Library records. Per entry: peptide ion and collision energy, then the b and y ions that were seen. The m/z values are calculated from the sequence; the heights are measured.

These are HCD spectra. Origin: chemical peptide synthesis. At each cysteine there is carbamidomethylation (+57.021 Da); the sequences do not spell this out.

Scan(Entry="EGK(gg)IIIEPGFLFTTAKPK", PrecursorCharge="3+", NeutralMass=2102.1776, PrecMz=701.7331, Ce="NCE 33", mz=[147.113, 187.071, 244.166, 372.261, 396.734, 429.209, 443.298, 542.293, 544.345, 555.321, 603.848, 645.393, 655.377, 656.369, 668.369, 724.911, 768.461, 792.461, 897.504, 905.545, 1051.578, 1109.635, 1206.688, 1335.731], intensity=[28, 7, 45, 15, 10, 42, 14, 24, 24, 6, 91, 80, 22, 9, 14, 9, 15, 100, 24, 45, 13, 17, 53, 7], ann=["y1", "b2", "y2", "y3", "y7++", "b3", "y4", "b4", "y5", "y10++", "y11++", "y6", "b5", "b11++", "y12++", "y13++", "b6", "y7", "b7", "y8", "b9", "y10", "y11", "y12"])

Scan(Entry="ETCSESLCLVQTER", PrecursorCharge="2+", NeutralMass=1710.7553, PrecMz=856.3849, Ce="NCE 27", mz=[175.119, 231.098, 304.162, 391.128, 405.209, 478.160, 533.268, 607.203, 632.336, 694.235, 741.340, 745.420, 807.319, 905.451, 1018.535, 1080.434, 1105.567, 1179.502, 1234.610, 1321.642, 1481.672], intensity=[11, 5, 11, 8, 33, 6, 74, 5, 42, 3, 7, 34, 3, 100, 43, 4, 91, 3, 29, 42, 10], ann=["y1", "b2", "y2", "b3", "y3", "b4", "y4", "b5", "y5", "b6", "y12++", "y6", "b7", "y7", "y8", "b9", "y9", "b10", "y10", "y11", "y12"])

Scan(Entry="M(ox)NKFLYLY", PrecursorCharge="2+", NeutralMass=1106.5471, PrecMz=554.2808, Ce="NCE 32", mz=[182.081, 262.086, 295.165, 390.181, 407.202, 537.249, 650.333, 718.381, 813.396, 846.476, 926.480], intensity=[100, 8, 37, 10, 5, 18, 52, 8, 78, 4, 13], ann=["y1", "b2", "y2", "b3", "b6++", "b4", "b5", "y5", "b6", "y6", "b7"])

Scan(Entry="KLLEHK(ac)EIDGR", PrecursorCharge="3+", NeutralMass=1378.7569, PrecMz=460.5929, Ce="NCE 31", mz=[175.119, 232.140, 242.186, 311.190, 347.167, 380.203, 396.242, 448.733, 460.251, 460.764, 484.313, 513.254, 517.306, 569.796, 589.294, 621.372, 626.338, 759.400, 791.477, 896.458, 920.520, 1025.501], intensity=[8, 100, 3, 7, 49, 21, 6, 76, 55, 15, 2, 22, 2, 73, 64, 25, 97, 58, 2, 18, 3, 13], ann=["y1", "y2", "b2", "b5++", "y3", "y6++", "b6++", "y7++", "y4", "b7++", "b4", "y8++", "b8++", "y9++", "y5", "b5", "y10++", "y6", "b6", "y7", "b7", "y8"])

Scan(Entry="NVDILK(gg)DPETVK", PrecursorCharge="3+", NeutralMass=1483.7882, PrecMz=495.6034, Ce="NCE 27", mz=[147.113, 214.119, 246.181, 287.166, 329.146, 344.679, 347.229, 399.229, 442.230, 456.743, 465.748, 476.271, 522.290, 555.314, 573.324, 578.832, 636.346, 685.880, 688.351, 912.479, 930.489, 1043.573], intensity=[21, 17, 6, 29, 27, 2, 9, 2, 16, 3, 26, 7, 39, 8, 100, 16, 20, 12, 54, 4, 16, 9], ann=["y1", "b2", "y2", "y5++", "b3", "y6++", "y3", "b6++", "b4", "b7++", "y7++", "y4", "y8++", "b5", "y5", "y9++", "y10++", "y11++", "y6", "b7", "y7", "y8"])

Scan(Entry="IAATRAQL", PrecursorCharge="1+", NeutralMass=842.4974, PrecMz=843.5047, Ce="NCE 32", mz=[185.128, 256.166, 357.213, 513.314, 584.352, 712.410, 730.421], intensity=[7, 6, 6, 27, 13, 11, 100], ann=["b2", "b3", "b4", "b5", "b6", "b7", "y7"])

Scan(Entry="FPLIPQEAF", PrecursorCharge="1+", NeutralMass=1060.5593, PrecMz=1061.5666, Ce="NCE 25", mz=[245.128, 358.213, 471.297, 591.277, 696.408, 704.361, 825.451, 896.488, 914.498], intensity=[2, 13, 14, 100, 3, 6, 6, 7, 2], ann=["b2", "b3", "b4", "y5", "b6", "y6", "b7", "b8", "y8"])

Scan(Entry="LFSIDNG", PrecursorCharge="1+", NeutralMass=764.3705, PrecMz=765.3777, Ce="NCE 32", mz=[190.082, 261.160, 305.109, 348.192, 418.193, 461.276, 505.225, 576.303], intensity=[19, 94, 25, 100, 9, 4, 7, 10], ann=["y2", "b2", "y3", "b3", "y4", "b4", "y5", "b5"])

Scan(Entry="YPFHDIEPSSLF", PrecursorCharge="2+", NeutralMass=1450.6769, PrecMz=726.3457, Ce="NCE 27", mz=[166.086, 261.123, 279.170, 366.202, 451.706, 500.232, 522.753, 543.748, 545.251, 550.287, 587.264, 643.806, 660.278, 773.362, 902.404, 1086.489, 1173.521, 1286.605], intensity=[46, 2, 31, 2, 3, 17, 3, 8, 5, 36, 28, 11, 5, 15, 100, 14, 65, 21], ann=["y1", "b2", "y2", "y3", "b7++", "b8++", "y9++", "b9++", "b4", "y5", "b10++", "b11++", "b5", "b6", "b7", "b9", "b10", "b11"])